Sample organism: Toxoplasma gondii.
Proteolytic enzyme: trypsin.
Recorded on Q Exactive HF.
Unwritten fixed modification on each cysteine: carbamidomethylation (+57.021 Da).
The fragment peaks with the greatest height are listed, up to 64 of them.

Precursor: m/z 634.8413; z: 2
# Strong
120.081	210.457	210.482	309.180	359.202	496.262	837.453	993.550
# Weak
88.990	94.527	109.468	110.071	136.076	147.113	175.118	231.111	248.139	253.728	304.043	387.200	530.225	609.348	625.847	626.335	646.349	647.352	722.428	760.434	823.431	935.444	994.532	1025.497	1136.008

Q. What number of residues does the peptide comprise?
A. 11 residues in total.

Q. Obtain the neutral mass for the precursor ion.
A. 1267.668 Da; that is (m/z − 1.00728) times 2.

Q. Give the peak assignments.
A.
mz,ion
175.118,y1
359.202,y3
496.262,y4
609.348,y5
722.428,y6
837.453,y7
993.550,y9
530.225,b5-NH3
248.139,a2
110.071,Imm-H
120.081,Imm-F

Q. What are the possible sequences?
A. QFGVDILHPSR
Chance of being right: 99%

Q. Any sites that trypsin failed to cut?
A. No.